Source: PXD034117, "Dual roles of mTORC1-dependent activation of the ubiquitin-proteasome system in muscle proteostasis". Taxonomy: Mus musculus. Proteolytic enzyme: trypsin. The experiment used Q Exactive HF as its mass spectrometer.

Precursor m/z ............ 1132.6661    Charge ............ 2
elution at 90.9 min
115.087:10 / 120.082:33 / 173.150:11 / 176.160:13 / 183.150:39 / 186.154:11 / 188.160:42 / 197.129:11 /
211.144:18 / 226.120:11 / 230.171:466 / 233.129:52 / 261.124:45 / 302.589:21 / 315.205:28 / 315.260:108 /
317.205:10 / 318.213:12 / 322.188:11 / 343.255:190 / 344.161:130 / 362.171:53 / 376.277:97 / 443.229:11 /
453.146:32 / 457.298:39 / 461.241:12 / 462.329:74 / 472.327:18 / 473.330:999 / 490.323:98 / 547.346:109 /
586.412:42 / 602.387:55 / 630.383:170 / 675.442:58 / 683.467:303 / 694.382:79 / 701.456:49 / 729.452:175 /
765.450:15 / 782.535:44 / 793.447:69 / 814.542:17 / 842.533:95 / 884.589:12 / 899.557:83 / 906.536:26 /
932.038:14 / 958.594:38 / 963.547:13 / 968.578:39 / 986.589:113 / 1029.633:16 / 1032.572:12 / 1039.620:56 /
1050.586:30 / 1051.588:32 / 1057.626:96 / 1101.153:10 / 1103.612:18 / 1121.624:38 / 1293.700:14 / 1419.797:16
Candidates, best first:
* [+229.1629]-LFGM[+15.9949]VLGSAPYTVPLPK[+229.1629]: almost certain
Mods: a TMT 6/10/11-plex tag on the N-terminus, oxidation on M4 and a TMT 6/10/11-plex tag on K17
Theoretical neutral mass: 2263.3056 Da
Precursor mass error: +5.3 ppm
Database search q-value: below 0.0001
Protein: MICOS complex subunit Mic60 (Immt, Q8CAQ8)
Organism: Mus musculus
Ion assignments:
y1: 376.277
y2: 473.330
y3: 586.412
y4: 683.467
y5: 782.535
b1: 343.255
b2: 490.323
b3: 547.346
b4: 694.382
b5: 793.447
b6: 906.536
b7: 963.547
b8: 1050.586
b9: 1121.624
b4-CH4SO: 630.383
b5-CH4SO: 729.452
b6-CH4SO: 842.533
b7-CH4SO: 899.557
b8-CH4SO: 986.589
b8-H2O: 1032.572
b9-CH4SO: 1057.626
b9-H2O: 1103.612
a1: 315.260
a2: 462.329
a5: 765.450
internal PL-CO: 183.150
internal VP: 197.129
internal PL: 211.144
internal PY-CO: 233.129
internal PY: 261.124
internal PYT-H2O: 344.161
internal PYT: 362.171
internal PYTV: 461.241
immonium F: 120.082
tag ion: 230.171
b8 isotope: 1051.588